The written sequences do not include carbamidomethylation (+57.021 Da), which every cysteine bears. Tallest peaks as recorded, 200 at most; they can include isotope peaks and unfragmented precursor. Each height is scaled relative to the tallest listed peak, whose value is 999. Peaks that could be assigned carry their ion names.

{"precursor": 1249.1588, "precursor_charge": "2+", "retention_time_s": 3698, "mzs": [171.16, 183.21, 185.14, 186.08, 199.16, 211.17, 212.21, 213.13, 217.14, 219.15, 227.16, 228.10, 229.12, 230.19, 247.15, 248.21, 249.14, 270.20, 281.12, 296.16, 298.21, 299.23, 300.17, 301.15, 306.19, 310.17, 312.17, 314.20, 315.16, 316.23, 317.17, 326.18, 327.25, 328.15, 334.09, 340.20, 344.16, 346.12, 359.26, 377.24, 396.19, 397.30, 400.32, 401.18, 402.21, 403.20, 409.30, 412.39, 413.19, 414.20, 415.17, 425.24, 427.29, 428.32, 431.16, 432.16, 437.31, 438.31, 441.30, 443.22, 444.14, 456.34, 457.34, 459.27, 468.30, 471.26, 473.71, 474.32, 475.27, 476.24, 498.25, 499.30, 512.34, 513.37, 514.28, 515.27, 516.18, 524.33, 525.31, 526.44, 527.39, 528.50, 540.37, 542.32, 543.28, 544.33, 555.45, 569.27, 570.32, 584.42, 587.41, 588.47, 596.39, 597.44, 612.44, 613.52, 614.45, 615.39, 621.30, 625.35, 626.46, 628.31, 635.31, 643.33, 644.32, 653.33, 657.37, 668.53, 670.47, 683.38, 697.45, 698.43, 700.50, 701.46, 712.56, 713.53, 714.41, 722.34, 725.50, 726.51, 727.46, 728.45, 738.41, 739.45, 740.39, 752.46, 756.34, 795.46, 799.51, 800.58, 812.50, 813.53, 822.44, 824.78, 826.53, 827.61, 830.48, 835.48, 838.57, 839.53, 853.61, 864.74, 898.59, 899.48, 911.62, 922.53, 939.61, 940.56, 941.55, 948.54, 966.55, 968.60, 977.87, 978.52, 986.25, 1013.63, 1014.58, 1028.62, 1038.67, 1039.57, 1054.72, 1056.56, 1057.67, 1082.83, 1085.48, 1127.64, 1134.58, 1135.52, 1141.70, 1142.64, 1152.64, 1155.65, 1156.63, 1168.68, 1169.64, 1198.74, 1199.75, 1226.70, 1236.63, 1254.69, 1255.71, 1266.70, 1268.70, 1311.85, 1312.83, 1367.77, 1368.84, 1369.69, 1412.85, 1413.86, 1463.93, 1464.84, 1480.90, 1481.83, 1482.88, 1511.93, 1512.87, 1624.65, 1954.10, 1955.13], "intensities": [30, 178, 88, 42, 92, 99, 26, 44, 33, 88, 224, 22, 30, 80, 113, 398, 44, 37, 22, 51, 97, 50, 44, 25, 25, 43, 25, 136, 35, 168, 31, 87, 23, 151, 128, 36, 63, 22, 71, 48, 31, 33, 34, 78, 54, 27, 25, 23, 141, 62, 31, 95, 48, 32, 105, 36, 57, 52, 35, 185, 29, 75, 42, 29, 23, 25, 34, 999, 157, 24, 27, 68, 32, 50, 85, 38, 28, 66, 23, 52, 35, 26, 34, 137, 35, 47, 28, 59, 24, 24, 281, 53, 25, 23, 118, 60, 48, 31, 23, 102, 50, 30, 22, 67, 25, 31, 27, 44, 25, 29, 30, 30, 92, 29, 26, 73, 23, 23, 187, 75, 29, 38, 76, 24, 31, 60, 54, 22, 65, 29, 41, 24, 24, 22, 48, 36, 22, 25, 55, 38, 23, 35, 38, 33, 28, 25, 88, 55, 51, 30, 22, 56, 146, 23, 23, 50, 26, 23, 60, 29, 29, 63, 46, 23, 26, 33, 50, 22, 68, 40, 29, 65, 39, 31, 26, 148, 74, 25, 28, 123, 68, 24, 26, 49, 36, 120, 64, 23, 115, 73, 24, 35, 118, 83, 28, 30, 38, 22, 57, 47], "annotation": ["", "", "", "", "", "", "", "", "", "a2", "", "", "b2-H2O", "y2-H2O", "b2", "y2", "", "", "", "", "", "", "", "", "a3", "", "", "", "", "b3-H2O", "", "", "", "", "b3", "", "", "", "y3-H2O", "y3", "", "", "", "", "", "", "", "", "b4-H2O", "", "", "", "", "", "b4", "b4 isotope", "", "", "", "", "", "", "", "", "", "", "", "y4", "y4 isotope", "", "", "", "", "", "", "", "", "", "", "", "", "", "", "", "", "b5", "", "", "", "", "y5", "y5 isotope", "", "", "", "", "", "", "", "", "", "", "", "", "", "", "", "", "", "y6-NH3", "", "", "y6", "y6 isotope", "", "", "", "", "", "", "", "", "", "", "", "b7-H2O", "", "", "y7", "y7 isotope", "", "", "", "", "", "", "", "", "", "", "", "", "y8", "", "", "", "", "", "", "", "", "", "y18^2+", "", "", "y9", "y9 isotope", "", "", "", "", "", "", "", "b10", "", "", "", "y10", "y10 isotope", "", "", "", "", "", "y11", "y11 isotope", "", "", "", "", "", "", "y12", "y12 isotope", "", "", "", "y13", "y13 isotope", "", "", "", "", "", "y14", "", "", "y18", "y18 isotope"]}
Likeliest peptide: DMSPLPESEVTLGKDVVILPETK
Confidence: 0.99
Calculated mass: 2496.3033 Da
Error: -0.1 ppm
Intensity explained: 36%
Cleavages seen: 17 of 22
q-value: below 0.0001
From protein: Microtubule-associated protein 4 (Map4, P27546)
Protein positions: 473-495
Stretches of unproven order: D1-M2, P6-E9, T22-K23

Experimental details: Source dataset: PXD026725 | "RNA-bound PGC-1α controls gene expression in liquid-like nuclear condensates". The sample comes from Mus musculus. Digestion of the proteins employed trypsin. Fragment m/z values are accurate only to about 0.5.